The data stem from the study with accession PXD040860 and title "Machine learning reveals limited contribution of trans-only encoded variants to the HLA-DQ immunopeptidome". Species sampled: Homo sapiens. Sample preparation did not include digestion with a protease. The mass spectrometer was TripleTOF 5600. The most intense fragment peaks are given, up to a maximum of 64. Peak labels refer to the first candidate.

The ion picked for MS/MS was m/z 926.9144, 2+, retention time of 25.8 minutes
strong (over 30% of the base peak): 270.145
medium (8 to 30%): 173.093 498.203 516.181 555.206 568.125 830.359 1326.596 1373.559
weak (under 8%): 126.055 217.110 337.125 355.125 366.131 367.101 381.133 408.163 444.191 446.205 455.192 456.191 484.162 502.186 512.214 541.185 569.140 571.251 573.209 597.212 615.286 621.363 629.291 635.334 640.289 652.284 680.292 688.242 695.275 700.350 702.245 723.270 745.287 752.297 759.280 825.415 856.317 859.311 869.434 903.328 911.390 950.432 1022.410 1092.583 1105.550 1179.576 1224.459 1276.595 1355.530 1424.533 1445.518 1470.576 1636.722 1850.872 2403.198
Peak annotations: y2 +PG (173.093) | y3 +P (270.145) | b6 (573.209) | b8 +GE (759.280) | b14 (1373.559) | b15 +P (1470.576) | b6-18 (555.206) | b14-18 (1355.530)
Candidate: DAAGEEGEAGDEELPLPPG
Assignment confidence: 90%
Alternatives: none found
Modified residues: none
Calculated mass: 1851.8010 Da
Share of listed intensity explained: 34%
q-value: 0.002
Protein: Phosphatidylinositol 4-kinase type 2-beta (PI4K2B, Q8TCG2)